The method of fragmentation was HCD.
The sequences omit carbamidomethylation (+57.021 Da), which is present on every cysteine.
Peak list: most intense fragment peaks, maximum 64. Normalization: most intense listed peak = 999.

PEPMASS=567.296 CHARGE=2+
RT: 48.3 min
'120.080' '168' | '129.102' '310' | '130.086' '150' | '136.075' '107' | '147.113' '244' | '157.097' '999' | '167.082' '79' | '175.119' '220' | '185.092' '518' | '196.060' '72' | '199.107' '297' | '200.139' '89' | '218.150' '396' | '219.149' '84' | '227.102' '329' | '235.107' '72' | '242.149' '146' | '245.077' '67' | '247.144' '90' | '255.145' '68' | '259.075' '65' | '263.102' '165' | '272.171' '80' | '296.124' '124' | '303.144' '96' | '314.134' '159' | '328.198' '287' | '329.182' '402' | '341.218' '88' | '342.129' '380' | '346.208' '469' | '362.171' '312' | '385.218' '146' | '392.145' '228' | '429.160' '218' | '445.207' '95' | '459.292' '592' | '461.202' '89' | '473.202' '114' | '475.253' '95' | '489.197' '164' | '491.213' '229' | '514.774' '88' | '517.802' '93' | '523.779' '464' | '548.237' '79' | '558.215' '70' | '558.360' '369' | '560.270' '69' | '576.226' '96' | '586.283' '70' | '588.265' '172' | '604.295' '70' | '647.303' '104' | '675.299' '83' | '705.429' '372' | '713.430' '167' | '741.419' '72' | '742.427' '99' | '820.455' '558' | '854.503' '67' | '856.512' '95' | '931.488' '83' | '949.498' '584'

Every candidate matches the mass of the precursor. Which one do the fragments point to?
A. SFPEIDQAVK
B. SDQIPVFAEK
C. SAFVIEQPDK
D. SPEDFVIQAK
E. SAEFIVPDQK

D; SPEDFVIQAK.

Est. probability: 99%
What each peak is: 147.113 = y1, 218.150 = y2, 346.208 = y3, 459.292 = y4, 558.360 = y5, 705.429 = y6, 820.455 = y7, 949.498 = y8, 475.253 = y8^2, 523.779 = y9^2, 185.092 = b2, 314.134 = b3, 429.160 = b4, 576.226 = b5, 675.299 = b6, 129.102 = y1-H2O, 130.086 = y1-NH3, 200.139 = y2-H2O, 328.198 = y3-H2O, 329.182 = y3-NH3, 931.488 = y8-H2O, 514.774 = y9-H2O^2, 167.082 = b2-H2O, 296.124 = b3-H2O, 558.215 = b5-H2O, 157.097 = a2, 548.237 = a5, 647.303 = a6, 199.107 = int(PE-CO), 219.149 = int(FV-CO), 227.102 = int(PE), 235.107 = int(DF-CO), 242.149 = int(IQ), 245.077 = int(ED), 247.144 = int(FV), 263.102 = int(DF), 341.218 = int(VIQ), 342.129 = int(PED), 362.171 = int(DFV), 392.145 = int(EDF), 489.197 = int(PEDF), 491.213 = int(EDFV), 588.265 = int(PEDFV), 120.080 = Imm-F